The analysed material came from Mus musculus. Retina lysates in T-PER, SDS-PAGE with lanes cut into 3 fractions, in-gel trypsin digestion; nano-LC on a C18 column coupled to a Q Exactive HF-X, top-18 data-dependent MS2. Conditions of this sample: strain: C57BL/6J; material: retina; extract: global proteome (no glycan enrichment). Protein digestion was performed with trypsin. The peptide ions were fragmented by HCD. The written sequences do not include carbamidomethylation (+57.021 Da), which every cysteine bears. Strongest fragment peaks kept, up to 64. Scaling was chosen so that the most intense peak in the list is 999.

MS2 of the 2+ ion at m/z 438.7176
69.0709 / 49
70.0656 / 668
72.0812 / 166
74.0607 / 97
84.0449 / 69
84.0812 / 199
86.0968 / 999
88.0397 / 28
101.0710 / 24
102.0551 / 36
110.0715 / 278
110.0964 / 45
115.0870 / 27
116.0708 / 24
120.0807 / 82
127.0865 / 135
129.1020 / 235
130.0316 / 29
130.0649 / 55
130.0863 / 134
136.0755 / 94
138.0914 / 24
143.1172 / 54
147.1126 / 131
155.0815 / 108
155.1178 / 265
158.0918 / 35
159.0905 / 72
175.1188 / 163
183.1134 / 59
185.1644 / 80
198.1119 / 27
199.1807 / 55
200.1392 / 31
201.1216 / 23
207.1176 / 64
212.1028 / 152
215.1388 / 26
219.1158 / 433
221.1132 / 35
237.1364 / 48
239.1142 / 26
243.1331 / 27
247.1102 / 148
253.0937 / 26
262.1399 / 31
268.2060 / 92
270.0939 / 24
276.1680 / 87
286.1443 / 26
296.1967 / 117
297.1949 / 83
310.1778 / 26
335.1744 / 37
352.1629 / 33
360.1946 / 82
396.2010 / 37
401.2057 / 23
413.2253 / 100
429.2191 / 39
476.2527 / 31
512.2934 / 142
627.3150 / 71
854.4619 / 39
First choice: not identified